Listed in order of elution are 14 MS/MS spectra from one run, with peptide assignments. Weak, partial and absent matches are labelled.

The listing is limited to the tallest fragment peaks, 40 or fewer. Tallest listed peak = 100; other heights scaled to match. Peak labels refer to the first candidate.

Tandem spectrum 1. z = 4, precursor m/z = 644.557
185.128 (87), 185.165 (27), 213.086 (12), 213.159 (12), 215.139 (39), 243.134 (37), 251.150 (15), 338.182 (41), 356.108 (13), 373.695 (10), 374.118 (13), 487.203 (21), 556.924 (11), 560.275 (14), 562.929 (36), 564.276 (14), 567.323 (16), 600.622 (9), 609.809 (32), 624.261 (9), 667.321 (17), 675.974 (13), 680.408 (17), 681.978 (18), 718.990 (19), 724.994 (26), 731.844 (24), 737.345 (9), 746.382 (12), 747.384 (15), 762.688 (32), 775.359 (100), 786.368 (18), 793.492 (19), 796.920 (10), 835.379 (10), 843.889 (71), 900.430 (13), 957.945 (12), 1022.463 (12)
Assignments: no assignments
First choice: not identified

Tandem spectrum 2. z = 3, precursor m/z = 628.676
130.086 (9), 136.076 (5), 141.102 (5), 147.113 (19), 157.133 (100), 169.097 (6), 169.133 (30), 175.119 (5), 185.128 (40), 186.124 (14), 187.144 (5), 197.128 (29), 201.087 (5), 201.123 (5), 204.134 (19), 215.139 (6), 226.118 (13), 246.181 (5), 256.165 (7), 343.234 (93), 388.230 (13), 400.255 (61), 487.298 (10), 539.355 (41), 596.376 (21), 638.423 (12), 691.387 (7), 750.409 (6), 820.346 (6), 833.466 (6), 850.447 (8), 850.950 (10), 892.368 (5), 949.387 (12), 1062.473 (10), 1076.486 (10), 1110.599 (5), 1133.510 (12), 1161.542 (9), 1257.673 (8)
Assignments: 130.086: y1-NH3; 147.113: y1; 157.133: a2; 169.133: VP-CO internal; 185.128: b2; 197.128: VP internal; 201.087: AE internal; 246.181: y2; 256.165: b3; 343.234: y3; 539.355: y5; 638.423: y6; 750.409: y13++; 850.447: y15++; 850.950: y15++ iso1; 1110.599: y10; 1133.510: b10; 1257.673: y11
First choice: AIAEGK(cam)FDDEIVPVPVK (moderate)

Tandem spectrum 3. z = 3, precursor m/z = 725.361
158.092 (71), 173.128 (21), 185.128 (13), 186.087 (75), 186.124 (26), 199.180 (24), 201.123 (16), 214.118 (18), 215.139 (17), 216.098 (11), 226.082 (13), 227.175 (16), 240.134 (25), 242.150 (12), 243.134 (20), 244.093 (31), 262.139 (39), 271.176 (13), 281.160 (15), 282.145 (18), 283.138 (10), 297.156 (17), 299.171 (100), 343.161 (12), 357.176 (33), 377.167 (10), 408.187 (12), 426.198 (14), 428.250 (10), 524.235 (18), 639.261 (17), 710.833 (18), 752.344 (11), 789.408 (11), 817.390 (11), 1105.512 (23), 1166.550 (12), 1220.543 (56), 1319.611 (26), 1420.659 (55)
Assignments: 158.092: a2; 173.128: VT-CO internal; 185.128: AL internal; 186.087: b2; 186.124: GK internal; 199.180: LL-CO internal; 201.123: VT internal; 214.118: NV internal; 215.139: LE-CO internal; 216.098: EN-CO internal; 226.082: AN(-nh3)G internal; 227.175: LL internal; 243.134: LE internal; 244.093: EN internal; 262.139: y2; 271.176: a3; 281.160: b3-H2O; 282.145: b3-NH3; 283.138: N(-nh3)GK internal; 299.171: b3; 343.161: ENV internal; 357.176: LEN internal; 377.167: y3; 524.235: y4; 639.261: y5; 710.833: y13++; 752.344: y6; 817.390: y15++; 1105.512: y10; 1220.543: y11; 1319.611: y12; 1420.659: y13
First choice: NALLENVTVDAN(-nh3)GKIDFDDK (moderate)

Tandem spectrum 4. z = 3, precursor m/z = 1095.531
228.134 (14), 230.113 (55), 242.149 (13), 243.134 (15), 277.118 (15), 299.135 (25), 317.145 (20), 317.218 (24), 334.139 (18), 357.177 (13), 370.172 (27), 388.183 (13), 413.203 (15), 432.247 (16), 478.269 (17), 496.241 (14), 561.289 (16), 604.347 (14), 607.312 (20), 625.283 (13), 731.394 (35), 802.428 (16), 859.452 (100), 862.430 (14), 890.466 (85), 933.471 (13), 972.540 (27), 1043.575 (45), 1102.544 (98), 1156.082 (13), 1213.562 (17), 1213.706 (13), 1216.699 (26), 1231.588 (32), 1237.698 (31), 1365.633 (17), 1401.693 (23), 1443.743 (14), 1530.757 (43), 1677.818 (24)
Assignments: 228.134: VQ internal; 242.149: QL internal; 243.134: LE internal; 277.118: FE internal; 334.139: FEG internal; 357.177: EVQ internal; 413.203: PSVE internal; 478.269: y4; 496.241: PDPSV internal; 604.347: b5; 607.312: y5; 625.283: PDPSVE internal; 862.430: b7; 890.466: y8; 933.471: b8; 1102.544: y10; 1231.588: y11; 1365.633: b12; 1401.693: y13; 1677.818: y15
First choice: AKQYLEEAGM(ox)EVQLFEGIEPDPSVETVMK as its M+1 isotope (moderate); or AKQYLEEAGM(ox)EVQ(deam)LFEGIEPDPSVETVMK (very low)
Either deamidation, or the instrument picked a heavier isotope.

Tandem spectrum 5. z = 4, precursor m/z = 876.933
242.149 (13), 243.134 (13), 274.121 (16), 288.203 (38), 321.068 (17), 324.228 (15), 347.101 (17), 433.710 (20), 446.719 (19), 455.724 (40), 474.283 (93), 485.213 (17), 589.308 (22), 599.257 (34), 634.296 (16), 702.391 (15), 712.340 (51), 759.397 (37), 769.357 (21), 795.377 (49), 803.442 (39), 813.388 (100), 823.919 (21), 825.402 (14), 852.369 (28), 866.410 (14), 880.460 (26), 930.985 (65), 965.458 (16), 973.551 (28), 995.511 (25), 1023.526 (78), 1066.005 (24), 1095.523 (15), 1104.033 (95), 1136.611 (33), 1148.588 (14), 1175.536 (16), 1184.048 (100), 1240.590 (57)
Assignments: 243.134: LE internal; 274.121: LC(cam) internal; 288.203: y2; 321.068: C(cam)C(cam) internal; 324.228: PIL internal; 347.101: C(cam)GE internal; 446.719: b8-H2O++; 455.724: b8++; 474.283: y3; 485.213: b4; 589.308: y4; 599.257: b5; 702.391: y5; 712.340: b6; 759.397: y12++; 795.377: b7-H2O; 803.442: y6; 813.388: b7; 823.919: y13++; 880.460: y14++; 930.985: y15++; 973.551: y8; 995.511: y16++; 1023.526: b9; 1095.523: y27+++; 1104.033: y18++; 1136.611: b10; 1175.536: y19-NH3++; 1184.048: y19++; 1240.590: y20++
First choice: AFEHNLTPILC(cam)C(cam)GETLEQREMGITLDWIR as its M+2 isotope (very high)
Modified residues: carbamidomethylation on C11 and carbamidomethylation on C12
Intensity explained: 87%
Stretches of unproven order: A1-F2, E3-H4, C12-G13, Q18-M21, G22-I23, I28-R29

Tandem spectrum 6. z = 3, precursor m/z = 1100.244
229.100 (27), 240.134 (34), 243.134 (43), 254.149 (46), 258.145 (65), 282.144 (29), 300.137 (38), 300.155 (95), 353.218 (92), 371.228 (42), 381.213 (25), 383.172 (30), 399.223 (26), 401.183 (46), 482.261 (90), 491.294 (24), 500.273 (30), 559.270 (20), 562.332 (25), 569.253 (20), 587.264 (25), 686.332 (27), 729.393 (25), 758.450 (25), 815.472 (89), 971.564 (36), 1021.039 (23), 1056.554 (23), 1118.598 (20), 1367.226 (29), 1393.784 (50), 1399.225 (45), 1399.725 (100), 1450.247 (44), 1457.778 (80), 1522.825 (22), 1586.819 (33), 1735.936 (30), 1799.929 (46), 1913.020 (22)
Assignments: 229.100: PM internal; 240.134: GVT-H2O internal; 243.134: b2; 254.149: VGP internal; 258.145: GVT internal; 282.144: b3-H2O; 300.137: PMA internal; 300.155: b3; 353.218: VGPV internal; 371.228: a4; 381.213: b4-H2O; 399.223: b4; 401.183: TPMA internal; 482.261: b5-H2O; 491.294: y4; 500.273: b5; 562.332: y5; 587.264: PMATW internal; 686.332: PMATWV internal; 729.393: y14++; 758.450: y7; 815.472: y8; 971.564: y10; 1021.039: y21++; 1056.554: y22++; 1118.598: y11; 1367.226: y28-CH4SO++; 1393.784: y14-CH4SO; 1399.225: y28++; 1399.725: y28++ iso1; 1457.778: y14; 1522.825: y15-CH4SO; 1586.819: y15; 1735.936: y18-CH4SO; 1799.929: y18; 1913.020: y19
First choice: ELGVTPMATWVAGALGGVEPEIM(ox)GVGPVASTRK as its M+2 isotope (very high)
Modified residues: oxidation on M23
Intensity explained: 93%
Stretches of unproven order: E1-L2, P6-V11, G13-A14, G16-V18, P20-I22, G24-V25, P27-V28, S30-K33

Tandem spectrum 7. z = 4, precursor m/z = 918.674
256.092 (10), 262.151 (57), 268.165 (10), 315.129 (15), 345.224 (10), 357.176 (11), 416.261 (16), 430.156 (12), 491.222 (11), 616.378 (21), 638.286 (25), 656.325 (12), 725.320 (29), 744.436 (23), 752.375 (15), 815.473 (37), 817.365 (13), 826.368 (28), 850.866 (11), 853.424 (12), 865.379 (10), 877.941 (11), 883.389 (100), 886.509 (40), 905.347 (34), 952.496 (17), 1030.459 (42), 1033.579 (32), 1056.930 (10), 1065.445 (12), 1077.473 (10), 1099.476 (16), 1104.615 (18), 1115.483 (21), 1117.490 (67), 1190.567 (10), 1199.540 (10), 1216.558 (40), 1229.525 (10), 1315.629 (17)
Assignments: 256.092: b3-H2O; 262.151: y2; 357.176: LNE internal; 430.156: GENE internal; 491.222: y4; 638.286: y5; 725.320: y6; 826.368: y7; 850.866: b16++; 865.379: y8-H2O; 883.389: y8; 905.347: b9; 1030.459: y9; 1056.930: b20-NH3++; 1065.445: b20++; 1099.476: y10-H2O; 1115.483: b11; 1117.490: y10; 1199.540: y11-NH3; 1216.558: y11; 1229.525: b12; 1315.629: y12
First choice: DTGDASKDDPLNEDNIGENELLVVSFGTSFNDSR as its M+1 isotope (high)
Modified residues: none
Intensity explained: 65%
Stretches of unproven order: D1-D9, P10-L11, E13-I16, G17-E20, N31-D32, S33-R34

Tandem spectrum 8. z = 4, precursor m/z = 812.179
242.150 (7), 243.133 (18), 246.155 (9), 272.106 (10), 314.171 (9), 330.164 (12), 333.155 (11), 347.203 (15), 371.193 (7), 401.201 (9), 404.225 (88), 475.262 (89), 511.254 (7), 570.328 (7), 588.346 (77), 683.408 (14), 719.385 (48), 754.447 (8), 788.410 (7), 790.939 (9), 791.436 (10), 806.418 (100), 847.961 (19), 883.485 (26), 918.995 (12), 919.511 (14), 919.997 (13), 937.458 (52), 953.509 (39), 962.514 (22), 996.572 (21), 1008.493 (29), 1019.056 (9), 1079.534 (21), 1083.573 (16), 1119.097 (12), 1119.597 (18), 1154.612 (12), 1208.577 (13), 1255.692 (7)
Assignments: 242.150: LQ internal; 243.133: EI internal; 246.155: y2; 314.171: EIA internal; 330.164: SLE internal; 347.203: y3; 371.193: LQE internal; 401.201: ASLE internal; 404.225: y4; 475.262: y5; 511.254: PDLNA internal; 570.328: b5; 588.346: y6; 683.408: b6; 719.385: y7; 754.447: b7; 788.410: y8-H2O; 790.939: b14++; 791.436: b14++ iso1; 806.418: y8; 847.961: b15++; 883.485: b8; 918.995: b17++; 937.458: y9; 953.509: b18-H2O++; 962.514: b18++; 996.572: b9; 1008.493: y10; 1019.056: b19++; 1079.534: y11; 1083.573: b20++; 1119.097: b21++; 1119.597: b21++ iso1; 1154.612: b22++; 1208.577: y12
First choice: AKLQEIAELKMPDLNAASLEAAMSMIAGTAR as its M+1 isotope (very high)
Modified residues: none
Intensity explained: 94%
Stretches of unproven order: A1-E5, K10-L14, A30-R31

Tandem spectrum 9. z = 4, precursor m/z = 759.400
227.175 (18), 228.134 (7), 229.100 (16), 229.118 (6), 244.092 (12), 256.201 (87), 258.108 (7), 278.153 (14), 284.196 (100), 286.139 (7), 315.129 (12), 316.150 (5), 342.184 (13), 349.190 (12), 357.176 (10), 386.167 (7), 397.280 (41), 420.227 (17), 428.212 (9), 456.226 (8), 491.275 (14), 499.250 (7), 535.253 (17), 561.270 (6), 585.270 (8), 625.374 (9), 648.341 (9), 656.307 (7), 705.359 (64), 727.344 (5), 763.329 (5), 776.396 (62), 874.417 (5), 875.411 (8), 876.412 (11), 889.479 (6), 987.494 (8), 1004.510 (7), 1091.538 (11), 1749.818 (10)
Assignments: 227.175: LI internal; 228.134: IN internal; 229.100: PM internal; 229.118: DI internal; 244.092: NE internal; 256.201: a2; 258.108: DAA internal; 278.153: y2; 284.196: b2; 286.139: EGV internal; 315.129: NEA internal; 316.150: SDI internal; 342.184: IPM internal; 349.190: y3; 357.176: INE internal; 386.167: NEAA internal; 397.280: b3; 420.227: y4; 428.212: INEA internal; 456.226: PMIN internal; 535.253: y5; 585.270: PMINE internal; 625.374: b5; 648.341: y6; 656.307: PMINEA internal; 705.359: y7; 776.396: y8; 889.479: y9; 1004.510: y10; 1091.538: y11
First choice: (cam)-ILIPMINEAAFIKM(ox)EGVSDIAGIDAAMK (low)

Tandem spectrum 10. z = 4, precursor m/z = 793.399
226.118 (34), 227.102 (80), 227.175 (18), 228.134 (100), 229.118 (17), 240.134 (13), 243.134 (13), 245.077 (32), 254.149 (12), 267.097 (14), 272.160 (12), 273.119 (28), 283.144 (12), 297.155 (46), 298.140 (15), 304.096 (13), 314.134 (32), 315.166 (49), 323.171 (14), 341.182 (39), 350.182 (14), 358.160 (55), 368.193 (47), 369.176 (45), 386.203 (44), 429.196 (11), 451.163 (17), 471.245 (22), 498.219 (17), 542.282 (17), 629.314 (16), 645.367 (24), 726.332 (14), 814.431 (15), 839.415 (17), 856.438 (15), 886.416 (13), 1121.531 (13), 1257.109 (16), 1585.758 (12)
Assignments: 226.118: y2-H2O; 227.102: y2-NH3; 227.175: LL internal; 228.134: b2; 229.118: ID internal; 243.134: EL internal; 245.077: DE internal; 254.149: SAI-H2O internal; 272.160: SAI internal; 273.119: NSA internal; 297.155: b3-H2O; 298.140: b3-NH3; 304.096: GMD internal; 314.134: y3-NH3; 315.166: b3; 358.160: IDE internal; 368.193: b4-H2O; 369.176: b4-NH3; 386.203: b4; 429.196: AIDE internal; 451.163: FGMD internal; 471.245: IDEL internal; 726.332: b7-NH3; 839.415: b8-NH3; 856.438: b8
First choice: LNSAIDELLADGTVKEISEKYFGMDVSQP as its M+1 isotope (low)

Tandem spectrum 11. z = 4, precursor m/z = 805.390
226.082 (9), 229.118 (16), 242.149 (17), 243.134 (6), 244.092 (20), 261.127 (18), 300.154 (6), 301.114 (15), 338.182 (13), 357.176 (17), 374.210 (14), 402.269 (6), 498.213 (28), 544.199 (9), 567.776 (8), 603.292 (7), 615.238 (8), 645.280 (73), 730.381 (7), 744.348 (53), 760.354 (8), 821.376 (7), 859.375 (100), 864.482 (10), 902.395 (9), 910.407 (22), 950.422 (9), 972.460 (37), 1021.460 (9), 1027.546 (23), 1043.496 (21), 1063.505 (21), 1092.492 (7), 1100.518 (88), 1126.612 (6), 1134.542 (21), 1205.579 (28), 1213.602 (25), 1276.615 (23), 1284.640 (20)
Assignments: 226.082: NE-H2O internal; 229.118: DL internal; 242.149: AIG internal; 243.134: LE internal; 244.092: NE internal; 300.154: AID internal; 301.114: NEG internal; 338.182: y2; 357.176: NEL internal; 498.213: y3; 567.776: b10++; 603.292: b11++; 645.280: y4; 744.348: y5; 760.354: b14++; 821.376: b7; 859.375: y6; 910.407: b17++; 972.460: y7; 1043.496: y8; 1063.505: b9; 1100.518: y9; 1134.542: b10; 1205.579: b11; 1213.602: y10; 1276.615: b12; 1284.640: y11
First choice: LSSDFRDLEAAANEGNELAIGAIDVFC(cam)YR as its M+2 isotope (very high)
Modified residues: carbamidomethylation on C27
Intensity explained: 84%
Stretches of unproven order: L1-D7, L8-E9, N13-E14, G15-E17, Y28-R29

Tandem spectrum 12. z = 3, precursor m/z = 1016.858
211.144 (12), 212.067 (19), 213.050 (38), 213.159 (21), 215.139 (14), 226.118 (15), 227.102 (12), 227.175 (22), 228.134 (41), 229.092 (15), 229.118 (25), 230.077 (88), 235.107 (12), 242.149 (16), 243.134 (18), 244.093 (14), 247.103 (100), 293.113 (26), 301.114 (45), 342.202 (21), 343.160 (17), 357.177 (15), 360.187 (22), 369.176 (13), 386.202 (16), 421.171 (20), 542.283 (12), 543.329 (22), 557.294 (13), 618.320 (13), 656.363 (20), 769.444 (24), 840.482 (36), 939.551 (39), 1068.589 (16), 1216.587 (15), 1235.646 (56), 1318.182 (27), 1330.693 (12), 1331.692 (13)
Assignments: 301.114: b3; 618.320: y10++; 1235.646: y10; 1318.182: y22++; 1330.693: y11-H2O; 1331.692: y11-NH3
First choice: AN(deam)NIPFTEVERLEDAIPQLDVLYMTR (very low); or ANN(deam)IPFTEVERLEDAIPQLDVLYMTR (very low)
Too few site-determining ions to place the modification firmly.

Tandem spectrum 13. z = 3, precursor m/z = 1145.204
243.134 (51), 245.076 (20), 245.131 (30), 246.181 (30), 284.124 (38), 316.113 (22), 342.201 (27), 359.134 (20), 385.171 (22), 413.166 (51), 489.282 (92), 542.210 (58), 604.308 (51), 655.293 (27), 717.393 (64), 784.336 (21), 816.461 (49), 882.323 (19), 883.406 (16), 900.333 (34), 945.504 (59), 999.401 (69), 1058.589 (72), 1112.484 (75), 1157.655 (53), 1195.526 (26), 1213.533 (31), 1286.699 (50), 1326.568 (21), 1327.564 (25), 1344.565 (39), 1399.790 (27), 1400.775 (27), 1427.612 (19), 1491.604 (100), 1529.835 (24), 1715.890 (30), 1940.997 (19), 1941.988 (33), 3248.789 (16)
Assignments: 243.134: EL internal; 245.076: b2; 246.181: y2; 284.124: PEG internal; 316.113: EGE internal; 342.201: LEV internal; 359.134: DGW internal; 413.166: PEGE internal; 489.282: y4; 542.210: PEGEE internal; 604.308: y5; 655.293: PEGEEL internal; 717.393: y6; 816.461: y7; 882.323: b8-H2O; 900.333: b8; 945.504: y8; 999.401: b9; 1058.589: y9; 1112.484: b10; 1157.655: y10; 1195.526: b11-H2O; 1213.533: b11; 1286.699: y11; 1326.568: b12-H2O; 1327.564: b12-H2O iso1; 1344.565: b12; 1399.790: y12; 1427.612: b13-CH4SO; 1491.604: b13; 1940.997: y17; 1941.988: y17 iso1
First choice: DETNTDSHVITMM(ox)PEGEELEVLEVLDGWVK as its M+2 isotope (low); or DETNTDSHVITMM(ox)PEGEELEVIEVLDGWVK as its M+2 isotope (low)
These differ only by I and L, which have the same mass.

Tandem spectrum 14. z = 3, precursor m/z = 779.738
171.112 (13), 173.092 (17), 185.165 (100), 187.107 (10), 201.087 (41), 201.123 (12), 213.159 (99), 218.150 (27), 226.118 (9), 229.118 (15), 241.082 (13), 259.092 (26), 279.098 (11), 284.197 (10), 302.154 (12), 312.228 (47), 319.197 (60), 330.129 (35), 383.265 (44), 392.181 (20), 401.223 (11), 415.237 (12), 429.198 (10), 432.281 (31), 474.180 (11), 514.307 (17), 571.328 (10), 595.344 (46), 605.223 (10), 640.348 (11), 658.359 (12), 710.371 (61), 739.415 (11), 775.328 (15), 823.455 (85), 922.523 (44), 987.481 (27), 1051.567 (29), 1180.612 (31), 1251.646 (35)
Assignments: 171.112: VA internal; 173.092: TA internal; 185.165: a2; 187.107: SV internal; 201.087: AE internal; 201.123: y2-NH3; 213.159: b2; 218.150: y2; 229.118: EV internal; 241.082: EE-H2O internal; 259.092: EE internal; 279.098: DY internal; 284.197: IVA internal; 302.154: VAM internal; 312.228: b3; 319.197: y3; 330.129: VN(deam)D internal; 383.265: b4; 392.181: IDY internal; 415.237: IVAM internal; 429.198: VN(deam)DV internal; 432.281: y4; 514.307: b5; 571.328: b6; 595.344: y5; 640.348: b7-H2O; 658.359: b7; 710.371: y6; 739.415: b8-H2O; 823.455: y7; 922.523: y8; 987.481: b10; 1051.567: y9; 1180.612: y10; 1251.646: y11
First choice: VIVAMGSVN(deam)DVAEEVIDYLTAK (high)
Modified residues: deamidation on N9
Intensity explained: 95%
Stretches of unproven order: V1-I2, V8-D10, A21-K22

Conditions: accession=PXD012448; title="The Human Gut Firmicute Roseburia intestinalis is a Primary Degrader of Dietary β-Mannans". Organism: Roseburia intestinalis L1-82. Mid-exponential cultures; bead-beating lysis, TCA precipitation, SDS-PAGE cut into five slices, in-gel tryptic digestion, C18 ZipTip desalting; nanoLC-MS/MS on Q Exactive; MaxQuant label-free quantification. Experimental condition: strain: L1-82; genome: PRJNA30005; medium: YCFA with 0.5% glucose; time: mid-exponential phase. The digest was prepared with trypsin. MS2 spectra: HCD, acquired on Q Exactive.